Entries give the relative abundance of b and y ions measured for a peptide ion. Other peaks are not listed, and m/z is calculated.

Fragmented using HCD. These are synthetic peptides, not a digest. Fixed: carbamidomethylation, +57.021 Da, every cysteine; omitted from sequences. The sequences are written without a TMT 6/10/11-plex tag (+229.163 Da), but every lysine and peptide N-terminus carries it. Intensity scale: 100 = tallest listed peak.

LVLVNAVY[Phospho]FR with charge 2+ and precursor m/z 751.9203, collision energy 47
1. 175.12 (87) <y1+>
2. 322.19 (15) <y2+>
3. 343.25 (100) <b1+>
4. 442.32 (70) <b2+>
5. 555.41 (59) <b3+>
6. 565.22 (7) <y3+>
7. 654.48 (27) <b4+>
8. 664.29 (5) <y4+>
9. 735.32 (8) <y5+>
10. 768.52 (21) <b5+>
11. 839.56 (9) <b6+>
12. 849.37 (4) <y6+>
13. 948.43 (5) <y7+>
14. 1061.52 (2) <y8+>

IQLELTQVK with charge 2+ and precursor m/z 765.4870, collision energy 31
1. 343.25 (92) <b1+>
2. 376.28 (100) <y1+>
3. 471.31 (71) <b2+>
4. 475.34 (42) <y2+>
5. 584.40 (40) <b3+>
6. 603.40 (34) <y3+>
7. 704.45 (58) <y4+>
8. 713.44 (73) <b4+>
9. 817.53 (53) <y5+>
10. 826.52 (48) <b5+>
11. 927.57 (33) <b6+>
12. 946.58 (50) <y6+>
13. 1055.63 (34) <b7+>
14. 1059.66 (45) <y7+>
15. 1154.70 (40) <b8+>
16. 1187.72 (74) <y8+>

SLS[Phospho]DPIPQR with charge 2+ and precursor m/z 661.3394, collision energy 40
1. 175.12 (29) <y1+>
2. 303.18 (1) <y2+>
3. 317.20 (14) <b1+>
4. 400.23 (23) <y3+>
5. 430.29 (7) <b2+>
6. 513.31 (1) <y4+>
7. 610.37 (100) <y5+>
8. 712.31 (2) <b4+>

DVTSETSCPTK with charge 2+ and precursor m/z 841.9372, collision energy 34
1. 345.20 (93) <b1+>
2. 376.28 (53) <y1+>
3. 444.27 (51) <b2+>
4. 477.32 (5) <y2+>
5. 545.31 (32) <b3+>
6. 574.38 (100) <y3+>
7. 632.35 (16) <b4+>
8. 734.41 (22) <y4+>
9. 761.39 (30) <b5+>
10. 821.44 (23) <y5+>
11. 862.44 (17) <b6+>
12. 922.49 (23) <y6+>
13. 949.47 (12) <b7+>
14. 1051.53 (8) <y7+>
15. 1109.50 (18) <b8+>
16. 1138.56 (14) <y8+>
17. 1239.61 (17) <y9+>
18. 1307.60 (5) <b10+>
19. 1338.68 (8) <y10+>

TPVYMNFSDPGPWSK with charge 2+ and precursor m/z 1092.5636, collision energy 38
1. 331.22 (61) <b1+>
2. 376.28 (29) <y1+>
3. 428.27 (2) <b2+>
4. 463.31 (32) <y2+>
5. 527.34 (27) <b3+>
6. 649.39 (3) <y3+>
7. 690.40 (19) <b4+>
8. 746.44 (27) <y4+>
9. 803.46 (14) <y5+>
10. 821.44 (8) <b5+>
11. 900.51 (100) <y6+>
12. 935.49 (7) <b6+>
13. 1015.54 (3) <y7+>
14. 1082.55 (2) <b7+>
15. 1102.57 (3) <y8+>
16. 1249.64 (1) <y9+>
17. 1284.61 (9) <b9+>
18. 1363.68 (1) <y10+>

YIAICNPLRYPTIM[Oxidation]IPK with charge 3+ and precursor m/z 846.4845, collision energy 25
1. 376.28 (74) <y1+>
2. 393.23 (25) <b1+>
3. 473.33 (100) <y2+>
4. 506.32 (19) <b2+>
5. 522.82 (17) <y7++>
6. 577.35 (14) <b3+>
7. 586.41 (17) <y3+>
8. 665.88 (33) <b9++>
9. 690.44 (20) <b4+>
10. 747.41 (47) <b10++>
11. 787.47 (23) <y11++>
12. 844.49 (31) <y12++>
13. 903.00 (43) <b13++>
14. 924.51 (34) <y13++>
15. 964.51 (30) <b6+>
16. 976.52 (40) <b14++>
17. 981.05 (16) <y14++>
18. 1016.57 (40) <y15++>
19. 1033.06 (65) <b15++>
20. 1073.11 (43) <y16++>

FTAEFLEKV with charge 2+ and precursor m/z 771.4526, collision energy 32
1. 377.24 (73) <b1+>
2. 475.34 (62) <y2+>
3. 478.29 (38) <b2+>
4. 549.32 (29) <b3+>
5. 604.39 (34) <y3+>
6. 678.37 (62) <b4+>
7. 712.91 (100) <b8++>
8. 717.47 (36) <y4+>
9. 825.43 (38) <b5+>
10. 864.54 (44) <y5+>
11. 938.52 (28) <b6+>
12. 993.58 (24) <y6+>
13. 1064.62 (27) <y7+>
14. 1067.56 (42) <b7+>
15. 1165.67 (54) <y8+>

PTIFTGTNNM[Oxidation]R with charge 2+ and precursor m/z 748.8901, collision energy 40
1. 175.12 (100) <y1+>
2. 327.22 (5) <b1+>
3. 428.27 (95) <b2+>
4. 541.35 (91) <b3+>
5. 688.42 (73) <b4+>
6. 789.47 (35) <b5+>
7. 846.49 (25) <b6+>
8. 947.54 (17) <b7+>
9. 1061.58 (19) <b8+>
10. 1175.63 (9) <b9+>

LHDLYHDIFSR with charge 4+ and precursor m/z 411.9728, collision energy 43
1. 175.12 (44) <y1+>
2. 240.66 (48) <b2++>
3. 262.15 (25) <y2+>
4. 298.17 (100) <b3++>
5. 343.25 (73) <b1+>
6. 354.72 (18) <b4++>
7. 375.20 (1) <b7+++>
8. 387.70 (7) <y6++>
9. 409.22 (53) <y3+>
10. 436.25 (1) <b5++>
11. 480.31 (17) <b2+>
12. 522.30 (29) <y4+>
13. 562.29 (2) <b7++>
14. 595.34 (88) <b3+>
15. 637.33 (20) <y5+>
16. 708.42 (20) <b4+>
17. 774.39 (4) <y6+>
18. 871.49 (6) <b5+>
19. 937.45 (1) <y7+>

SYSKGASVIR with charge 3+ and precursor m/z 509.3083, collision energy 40
1. 175.12 (78) <y1+>
2. 288.20 (5) <y2+>
3. 317.20 (12) <b1+>
4. 387.27 (2) <y3+>
5. 462.78 (8) <b4++>
6. 474.30 (4) <y4+>
7. 491.29 (13) <b5++>
8. 523.83 (9) <y8++>
9. 526.81 (28) <b6++>
10. 545.34 (3) <y5+>
11. 567.30 (3) <b3+>
12. 570.33 (100) <b7++>
13. 602.36 (10) <y6+>
14. 605.36 (18) <y9++>
15. 619.86 (39) <b8++>
16. 676.40 (21) <b9++>
17. 1052.61 (2) <b6+>
18. 1139.65 (3) <b7+>

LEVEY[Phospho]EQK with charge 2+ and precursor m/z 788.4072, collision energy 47
1. 343.25 (62) <b1+>
2. 376.28 (35) <y1+>
3. 472.30 (100) <b2+>
4. 504.33 (16) <y2+>
5. 571.37 (23) <b3+>
6. 633.38 (7) <y3+>
7. 700.41 (30) <b4+>
8. 876.41 (3) <y4+>
9. 943.44 (4) <b5+>
10. 1072.48 (2) <b6+>

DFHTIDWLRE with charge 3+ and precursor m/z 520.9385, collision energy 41
1. 148.06 (2) <y1+>
2. 302.17 (2) <y4++>
3. 304.16 (8) <y2+>
4. 315.17 (32) <b3++>
5. 345.20 (91) <b1+>
6. 365.69 (20) <b4++>
7. 417.25 (9) <y3+>
8. 479.75 (7) <b6++>
9. 492.27 (100) <b2+>
10. 535.27 (1) <y8++>
11. 603.32 (60) <y4+>
12. 629.32 (19) <b3+>
13. 718.35 (44) <y5+>
14. 730.37 (2) <b4+>
15. 831.44 (20) <y6+>
16. 932.48 (14) <y7+>
17. 958.48 (1) <b6+>